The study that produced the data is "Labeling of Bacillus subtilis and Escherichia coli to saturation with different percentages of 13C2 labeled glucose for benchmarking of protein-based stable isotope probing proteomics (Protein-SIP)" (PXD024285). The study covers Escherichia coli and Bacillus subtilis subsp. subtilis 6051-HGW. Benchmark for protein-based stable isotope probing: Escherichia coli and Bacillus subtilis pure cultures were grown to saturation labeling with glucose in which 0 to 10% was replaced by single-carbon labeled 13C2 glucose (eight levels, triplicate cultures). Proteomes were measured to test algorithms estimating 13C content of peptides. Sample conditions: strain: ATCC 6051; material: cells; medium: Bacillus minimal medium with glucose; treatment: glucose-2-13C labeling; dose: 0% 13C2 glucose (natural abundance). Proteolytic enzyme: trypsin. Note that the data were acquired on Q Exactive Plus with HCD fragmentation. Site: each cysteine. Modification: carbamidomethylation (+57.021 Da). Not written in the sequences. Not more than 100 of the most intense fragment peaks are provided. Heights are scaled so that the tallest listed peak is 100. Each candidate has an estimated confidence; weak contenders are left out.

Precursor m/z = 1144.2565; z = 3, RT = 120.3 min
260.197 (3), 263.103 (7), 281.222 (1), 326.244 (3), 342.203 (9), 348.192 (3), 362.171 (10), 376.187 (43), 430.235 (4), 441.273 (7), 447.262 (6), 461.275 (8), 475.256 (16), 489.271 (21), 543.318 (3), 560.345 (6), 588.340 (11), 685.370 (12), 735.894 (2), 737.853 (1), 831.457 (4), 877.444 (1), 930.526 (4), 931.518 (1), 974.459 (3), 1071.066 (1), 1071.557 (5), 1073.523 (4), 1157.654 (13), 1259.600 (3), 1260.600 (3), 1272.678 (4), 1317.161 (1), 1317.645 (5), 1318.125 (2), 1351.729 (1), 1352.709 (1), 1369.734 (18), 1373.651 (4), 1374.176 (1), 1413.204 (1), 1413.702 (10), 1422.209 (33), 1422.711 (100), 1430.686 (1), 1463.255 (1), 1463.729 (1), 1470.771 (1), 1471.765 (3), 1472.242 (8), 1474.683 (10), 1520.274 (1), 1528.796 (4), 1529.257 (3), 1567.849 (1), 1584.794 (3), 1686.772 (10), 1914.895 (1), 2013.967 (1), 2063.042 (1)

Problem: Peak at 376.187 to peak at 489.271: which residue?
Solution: They sit 113.084 apart, and that matches leucine or isoleucine (L/I) (residue mass 113.084).

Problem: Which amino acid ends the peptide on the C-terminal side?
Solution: It is lysine (K).

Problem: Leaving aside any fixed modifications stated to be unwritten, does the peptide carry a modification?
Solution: Yes. Modification(s): deamidation on N19.

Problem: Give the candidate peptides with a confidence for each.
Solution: FDILVPITEFDRDVWNTPN[Deamidated]NIVNQLSELK
Confidence: 90%
Competing matches: FDILVPITEFDRDVWNTPNN[Deamidated]IVNQLSELK (5%)

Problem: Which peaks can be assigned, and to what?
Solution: 260.20 y2 | 263.10 b2 | 326.24 int(ILV) | 342.20 int(DIL) | 348.19 a3 | 376.19 b3 | 441.27 int(DILV) | 461.28 a4 | 489.27 b4 | 560.35 a5 | 588.34 b5 | 685.37 y12^2 | 735.89 y13^2 | 831.46 y7 | 877.44 y15-NH3^2 | 930.53 y8 | 1157.65 y10 | 1272.68 y11 | 1351.73 y12-H2O | 1352.71 y12-NH3 | 1369.73 y12 | 1413.20 b24-NH3^2 | 1413.70 y24-NH3^2 | 1422.21 y24^2 | 1422.71 y24^2 iso1 | 1470.77 y13

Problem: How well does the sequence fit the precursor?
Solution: theoretical_mz=1144.2558; error=+0.6 ppm.

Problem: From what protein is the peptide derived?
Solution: D-alanyl carrier protein (dltC, P39579, Bacillus subtilis), residues 50 to 78.

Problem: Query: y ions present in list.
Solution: y2, y7, y8, y10, y11, y12, y13 and y24.